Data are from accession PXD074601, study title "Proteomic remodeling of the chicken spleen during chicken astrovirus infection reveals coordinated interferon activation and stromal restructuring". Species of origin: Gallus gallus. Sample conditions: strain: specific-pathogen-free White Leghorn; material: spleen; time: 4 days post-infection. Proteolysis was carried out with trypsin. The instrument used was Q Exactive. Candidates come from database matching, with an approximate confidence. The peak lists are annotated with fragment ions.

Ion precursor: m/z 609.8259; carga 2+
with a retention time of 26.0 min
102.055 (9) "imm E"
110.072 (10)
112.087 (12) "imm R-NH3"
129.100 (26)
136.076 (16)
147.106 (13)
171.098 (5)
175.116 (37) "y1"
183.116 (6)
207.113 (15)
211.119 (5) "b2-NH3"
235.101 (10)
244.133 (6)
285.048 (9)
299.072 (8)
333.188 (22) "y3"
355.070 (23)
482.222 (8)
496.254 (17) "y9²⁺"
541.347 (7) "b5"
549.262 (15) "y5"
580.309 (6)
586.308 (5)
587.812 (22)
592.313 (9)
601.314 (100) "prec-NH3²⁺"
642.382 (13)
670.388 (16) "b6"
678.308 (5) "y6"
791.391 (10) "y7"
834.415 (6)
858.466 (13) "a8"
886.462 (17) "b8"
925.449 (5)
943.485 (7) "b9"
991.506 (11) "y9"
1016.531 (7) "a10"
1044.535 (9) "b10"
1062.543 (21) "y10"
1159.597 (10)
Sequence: RATVLESEGTR (prob. 99%)
Molecular formula: C49H87N17O19
Bond coverage: 8 of 10
Protein match: Stomatin-like protein 2, mitochondrial (STOML2, A0A8V0YBI3)
Species: Gallus gallus